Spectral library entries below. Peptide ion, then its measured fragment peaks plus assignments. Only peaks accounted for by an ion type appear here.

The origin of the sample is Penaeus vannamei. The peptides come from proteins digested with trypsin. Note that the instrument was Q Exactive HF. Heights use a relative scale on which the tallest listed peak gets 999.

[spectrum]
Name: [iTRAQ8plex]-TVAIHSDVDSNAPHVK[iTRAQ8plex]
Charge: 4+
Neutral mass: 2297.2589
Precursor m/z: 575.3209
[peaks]
110.071; 640 = imm(H)
344.225; 57 = y3^2+
392.753; 73 = y4^2+
406.254; 59 = b1
451.314; 616 = y1
505.322; 65 = b2
514.787; 49 = b7^2+
548.366; 648 = a3
550.391; 107 = y2
558.350; 999 = b3-H2O
621.832; 46 = b9^2+
689.453; 113 = b4
784.497; 63 = y4
Chance of being right: 0.99

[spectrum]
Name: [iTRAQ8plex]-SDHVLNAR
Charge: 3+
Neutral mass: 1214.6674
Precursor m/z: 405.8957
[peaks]
110.072; 999 = imm(H)
112.087; 29 = imm(R-NH3)
158.093; 56 = y1-NH3
172.088; 42 = y3-NH3^2+
175.120; 184 = y1
229.128; 41 = y2-NH3
246.156; 29 = y2
313.664; 47 = b3-H2O^2+
322.667; 230 = b3^2+
343.173; 39 = y3-NH3
360.201; 84 = y3
364.247; 40 = a1
372.203; 26 = b4^2+
392.244; 40 = b1
473.283; 423 = y4
507.270; 403 = b2
572.354; 212 = y5
616.342; 26 = a3
644.330; 64 = b3
Chance of being right: 0.99

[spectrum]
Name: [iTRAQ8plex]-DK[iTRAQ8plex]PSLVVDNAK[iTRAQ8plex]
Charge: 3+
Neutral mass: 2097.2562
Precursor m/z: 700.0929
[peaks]
420.236; 814 = b1
426.771; 408 = b2^2+
451.316; 999 = y1
505.322; 175 = y2-NH3
518.813; 193 = b4^2+
522.357; 194 = y2
566.354; 164 = b5-H2O^2+
575.356; 757 = b5^2+
624.892; 698 = b6^2+
636.397; 465 = y3
674.426; 128 = b7^2+
674.929; 156 = b7^2+ 13C
731.943; 258 = b8^2+
732.439; 270 = b8^2+ 13C
751.422; 354 = y4
788.962; 192 = b9^2+
840.021; 134 = y10^2+
850.481; 235 = y5
1246.738; 166 = y9
Chance of being right: 0.99

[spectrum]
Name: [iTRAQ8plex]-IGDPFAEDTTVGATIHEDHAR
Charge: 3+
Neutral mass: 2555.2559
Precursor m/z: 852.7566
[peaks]
102.055; 75 = imm(E)
110.071; 262 = imm(H)
157.097; 146 = VG internal
175.119; 346 = y1
183.077; 55 = AE-H2O internal
201.087; 80 = AE internal
217.134; 98 = PF-CO internal
227.067; 55 = ED-H2O internal
245.076; 65 = ED internal
245.128; 73 = PF internal
246.155; 70 = y2
316.114; 90 = AED internal
382.675; 207 = y6^2+
383.216; 633 = y3
390.300; 59 = a1
418.296; 510 = b1
445.207; 78 = PFAE internal
475.315; 106 = b2
498.243; 171 = y4
553.770; 106 = y10^2+
560.235; 92 = PFAED internal
590.343; 999 = b3
603.304; 91 = y11^2+
627.283; 201 = y5
653.827; 59 = y12^2+
687.401; 131 = b4
764.341; 367 = y6
834.467; 355 = b5
877.424; 133 = y7
905.503; 276 = b6
978.479; 171 = y8
1034.545; 146 = b7
1049.507; 129 = y9
1088.518; 47 = y10-H2O
1089.522; 57 = y10-H2O 13C
1106.532; 627 = y10
1149.567; 126 = b8
1205.602; 174 = y11
1306.664; 93 = y12
1333.657; 83 = b10-H2O
1407.704; 47 = y13
Chance of being right: 0.99

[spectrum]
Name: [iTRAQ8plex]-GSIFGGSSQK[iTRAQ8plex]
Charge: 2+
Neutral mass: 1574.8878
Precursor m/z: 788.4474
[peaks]
101.072; 105 = imm(Q)
362.231; 702 = b1
421.270; 212 = a2
431.255; 359 = b2-H2O
449.262; 992 = b2
451.315; 999 = y1
534.361; 327 = a3
544.340; 278 = b3-H2O
562.347; 825 = b3
666.418; 198 = y3
681.427; 133 = a4
709.420; 411 = b4
766.446; 333 = b5
810.476; 134 = y5
823.463; 250 = b6
867.490; 340 = y6
892.487; 120 = b7-H2O
910.508; 209 = b7
997.540; 108 = b8
1014.563; 405 = y7
1125.579; 143 = b9
Chance of being right: 0.99